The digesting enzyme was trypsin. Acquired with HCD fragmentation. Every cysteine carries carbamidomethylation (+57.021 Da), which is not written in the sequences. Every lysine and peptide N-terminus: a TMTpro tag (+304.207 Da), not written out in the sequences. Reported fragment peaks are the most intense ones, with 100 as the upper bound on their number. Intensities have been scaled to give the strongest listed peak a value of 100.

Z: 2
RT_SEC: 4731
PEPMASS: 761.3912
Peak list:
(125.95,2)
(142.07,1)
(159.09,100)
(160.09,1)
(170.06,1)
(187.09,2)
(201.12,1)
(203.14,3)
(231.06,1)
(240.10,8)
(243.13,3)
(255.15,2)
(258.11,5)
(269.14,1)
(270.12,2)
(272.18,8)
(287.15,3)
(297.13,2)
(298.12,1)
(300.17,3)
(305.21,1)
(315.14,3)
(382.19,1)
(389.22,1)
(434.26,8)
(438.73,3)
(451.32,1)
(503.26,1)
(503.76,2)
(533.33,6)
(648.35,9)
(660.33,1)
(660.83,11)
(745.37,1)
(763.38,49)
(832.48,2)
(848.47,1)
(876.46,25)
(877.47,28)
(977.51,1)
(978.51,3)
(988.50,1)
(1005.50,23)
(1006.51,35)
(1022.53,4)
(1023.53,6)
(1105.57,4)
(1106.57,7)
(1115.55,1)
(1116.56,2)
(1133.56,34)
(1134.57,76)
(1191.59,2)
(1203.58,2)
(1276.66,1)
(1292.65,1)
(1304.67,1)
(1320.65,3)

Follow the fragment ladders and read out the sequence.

At charge 2+, a precursor m/z of 761.3912 gives a neutral mass of 1520.768 Da.

b series, N-terminal end first, starting from the mass of a proton (1.007):
b1 434.26: +433.25 = E with the terminal +304.21
b2 533.33: +99.07 = V
b3 648.35: +115.02 = D
b4 763.38: +115.03 = D
b5 876.46: +113.08 = L/I
b6 1005.50: +129.04 = E
b7 1133.56: +128.06 = Q
Interval from the last b ion to the full peptide (MH+ less H2O): 370.20 = an open gap

Combined: EVDDLEQ(370.20 Da). These steps give only the mass of each gap. I and L are not distinguished.

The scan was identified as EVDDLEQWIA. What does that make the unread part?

370.20 Da is WIA, whose residues add up to 370.200.
Calculated mass 1520.768 Da; observed 1520.768 Da.

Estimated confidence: almost certain
Assignments:
y2	203.14
y3	389.22
b1	434.26
b2	533.33
b3	648.35
b4	763.38
b5	876.46
b6	1005.50
b7	1133.56
b4-H2O	745.37
b7-H2O	1115.55
a5	848.47
a6	977.51
a7	1105.57
internal DD	231.06
internal EQ-H2O	240.10
internal LE	243.13
internal EQ	258.11
internal WI-CO	272.18
internal QW-CO	287.15
internal WI	300.17
internal QW	315.14
imm W	159.09
cleaved tag	305.21